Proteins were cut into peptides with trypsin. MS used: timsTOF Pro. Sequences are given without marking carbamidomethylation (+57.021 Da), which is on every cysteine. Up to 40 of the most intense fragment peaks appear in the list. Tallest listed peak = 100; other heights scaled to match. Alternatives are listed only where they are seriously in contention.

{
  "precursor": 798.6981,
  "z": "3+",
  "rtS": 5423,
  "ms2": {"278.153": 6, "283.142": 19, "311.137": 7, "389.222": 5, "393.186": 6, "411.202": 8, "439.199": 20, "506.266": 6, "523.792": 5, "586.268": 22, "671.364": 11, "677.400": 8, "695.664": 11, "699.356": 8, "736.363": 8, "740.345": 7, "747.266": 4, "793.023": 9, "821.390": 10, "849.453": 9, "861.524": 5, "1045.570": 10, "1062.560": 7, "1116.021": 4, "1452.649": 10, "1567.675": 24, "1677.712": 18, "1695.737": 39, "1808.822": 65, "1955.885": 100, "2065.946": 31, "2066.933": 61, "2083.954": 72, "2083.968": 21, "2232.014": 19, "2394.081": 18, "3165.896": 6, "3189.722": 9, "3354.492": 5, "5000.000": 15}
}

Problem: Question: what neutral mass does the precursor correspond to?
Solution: From (m/z − 1.00728) × 3 we get 2393.072 Da.

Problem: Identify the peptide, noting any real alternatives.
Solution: YFQFIQDCDDLKEWLDMK (0.99)

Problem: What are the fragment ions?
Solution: y15 (1955.885), y16 (2083.954), y14 (1808.822), y16-NH3 (2066.933), y13 (1695.737), y16-H2O (2065.946), y12 (1567.675), b4 (586.268), b3 (439.199), a2 (283.142), y13-H2O (1677.712), p (2394.081), y6 (821.390), y11 (1452.649), p-NH3+++ (793.023), b5 (699.356), y6++ (411.202), y8 (1062.560), b2 (311.137), y3 (393.186), y4 (506.266), y2 (278.153), int. QFI (389.222), y17++ (1116.021)

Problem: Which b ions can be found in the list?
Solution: b2, b3, b4 and b5.

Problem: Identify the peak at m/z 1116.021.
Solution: The ion at m/z 1116.021 is y17++, corresponding to the last 17 residues (FQFIQDCDDLKEWLDMK), charge 2+.